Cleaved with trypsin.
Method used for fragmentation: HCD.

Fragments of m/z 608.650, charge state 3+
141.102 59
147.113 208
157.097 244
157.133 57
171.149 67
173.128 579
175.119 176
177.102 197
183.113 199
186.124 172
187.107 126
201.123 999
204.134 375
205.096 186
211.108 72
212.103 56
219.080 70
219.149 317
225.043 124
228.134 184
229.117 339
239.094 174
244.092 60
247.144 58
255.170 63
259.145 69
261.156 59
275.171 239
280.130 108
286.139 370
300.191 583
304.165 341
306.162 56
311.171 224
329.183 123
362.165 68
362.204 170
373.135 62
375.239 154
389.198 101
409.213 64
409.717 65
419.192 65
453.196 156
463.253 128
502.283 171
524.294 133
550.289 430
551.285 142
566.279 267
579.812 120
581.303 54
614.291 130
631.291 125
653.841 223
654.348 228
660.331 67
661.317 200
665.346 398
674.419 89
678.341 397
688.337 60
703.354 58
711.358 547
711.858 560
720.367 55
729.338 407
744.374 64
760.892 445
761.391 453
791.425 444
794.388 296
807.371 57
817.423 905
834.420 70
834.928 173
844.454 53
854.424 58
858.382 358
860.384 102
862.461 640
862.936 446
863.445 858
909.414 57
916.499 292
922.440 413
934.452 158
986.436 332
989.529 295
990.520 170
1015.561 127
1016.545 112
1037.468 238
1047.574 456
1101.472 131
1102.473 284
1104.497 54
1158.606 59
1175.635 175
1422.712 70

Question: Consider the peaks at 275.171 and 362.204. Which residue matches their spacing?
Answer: The separation is 87.033, consistent with serine (S) at residue mass 87.032.

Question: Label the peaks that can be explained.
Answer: 147.11 -> y1, 204.13 -> y2, 275.17 -> y3, 362.20 -> y4, 463.25 -> y5, 550.29 -> y6, 678.34 -> y7, 791.43 -> y8, 862.46 -> y9, 1047.57 -> y10, 524.29 -> y10(2+), 1175.64 -> y11, 653.84 -> y12(2+), 711.36 -> y13(2+), 760.89 -> y14(2+), 834.42 -> y15(2+), 862.94 -> y16(2+), 157.10 -> b2, 304.17 -> b3, 186.12 -> y2-H2O, 187.11 -> y2-NH3, 660.33 -> y7-H2O, 661.32 -> y7-NH3, 844.45 -> y9-H2O, 1158.61 -> y11-NH3, 579.81 -> y11-NH3(2+), 854.42 -> y16-NH3(2+), 631.29 -> b6-H2O, 311.17 -> int IQS-H2O, 329.18 -> int IQS, 419.19 -> int GFVD, 654.35 -> y12(2+)+i, 711.86 -> y13(2+)+i, 761.39 -> y14(2+)+i, 863.45 -> y16(2+)+i

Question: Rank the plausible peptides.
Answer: VGFVDMQK[+57.0215]AIQSTSAGK, probable

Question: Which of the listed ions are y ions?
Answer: y1, y2, y3, y4, y5, y6, y7, y8, y9, y10, y11, y12, y13, y14, y15 and y16.

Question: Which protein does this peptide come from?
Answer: Outer membrane protein (B9G79_11365, A0A1Z3N9G2, Bdellovibrio bacteriovorus), residues 23 to 39.

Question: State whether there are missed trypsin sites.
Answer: No site was missed.